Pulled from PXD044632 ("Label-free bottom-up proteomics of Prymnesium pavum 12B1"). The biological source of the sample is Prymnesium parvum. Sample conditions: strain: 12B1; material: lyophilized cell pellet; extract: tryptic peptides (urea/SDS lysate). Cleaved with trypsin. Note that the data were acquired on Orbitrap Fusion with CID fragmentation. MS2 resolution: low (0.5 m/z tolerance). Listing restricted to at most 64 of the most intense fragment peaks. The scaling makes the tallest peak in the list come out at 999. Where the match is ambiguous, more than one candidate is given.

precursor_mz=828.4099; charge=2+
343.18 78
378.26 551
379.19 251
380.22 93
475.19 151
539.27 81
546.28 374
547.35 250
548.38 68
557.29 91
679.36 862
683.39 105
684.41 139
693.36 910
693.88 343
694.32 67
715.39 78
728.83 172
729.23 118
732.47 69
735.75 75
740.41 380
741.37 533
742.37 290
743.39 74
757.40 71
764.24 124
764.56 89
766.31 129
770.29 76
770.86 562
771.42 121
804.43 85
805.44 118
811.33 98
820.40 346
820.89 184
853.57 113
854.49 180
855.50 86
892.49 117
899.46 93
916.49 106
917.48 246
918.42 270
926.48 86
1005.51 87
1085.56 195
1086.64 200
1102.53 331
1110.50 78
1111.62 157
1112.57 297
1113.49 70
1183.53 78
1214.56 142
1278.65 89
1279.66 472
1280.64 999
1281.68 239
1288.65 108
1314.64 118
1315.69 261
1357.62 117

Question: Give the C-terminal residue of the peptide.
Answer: Residue: valine (V).

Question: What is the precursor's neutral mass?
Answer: The neutral mass is 1654.805 Da, from (m/z − 1.00728) × 2.

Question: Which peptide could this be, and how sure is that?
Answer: SGVVTQC(cam)ALGHPAPYV
Est. probability: 0.99

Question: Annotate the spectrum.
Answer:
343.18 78 b4
378.26 551 y3
379.19 251 ?
380.22 93 ?
475.19 151 ?
539.27 81 ?
546.28 374 y5
547.35 250 ?
548.38 68 ?
557.29 91 ?
679.36 862 ?
683.39 105 y6
684.41 139 ?
693.36 910 ?
693.88 343 ?
694.32 67 ?
715.39 78 b7-NH3
728.83 172 ?
729.23 118 ?
732.47 69 b7
735.75 75 ?
740.41 380 y7
741.37 533 ?
742.37 290 ?
743.39 74 ?
757.40 71 ?
764.24 124 ?
764.56 89 ?
766.31 129 ?
770.29 76 ?
770.86 562 ?
771.42 121 ?
804.43 85 ?
805.44 118 ?
811.33 98 ?
820.40 346 ?
820.89 184 ?
853.57 113 y8
854.49 180 ?
855.50 86 ?
892.49 117 ?
899.46 93 b9-NH3
916.49 106 b9
917.48 246 ?
918.42 270 ?
926.48 86 ?
1005.51 87 ?
1085.56 195 ?
1086.64 200 ?
1102.53 331 ?
1110.50 78 b11
1111.62 157 ?
1112.57 297 ?
1113.49 70 ?
1183.53 78 ?
1214.56 142 ?
1278.65 89 b13
1279.66 472 ?
1280.64 999 ?
1281.68 239 ?
1288.65 108 ?
1314.64 118 ?
1315.69 261 ?
1357.62 117 b14-H2O

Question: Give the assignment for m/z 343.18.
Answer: Peak m/z 343.18 -> b4: the first 4 residues (SGVV), charge 1+.

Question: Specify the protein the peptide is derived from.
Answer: Uncharacterized protein (AB1Y20_023029, A0AB34JCP4), residues 178 to 193.

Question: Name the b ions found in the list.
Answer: b4, b7, b9, b11 and b13.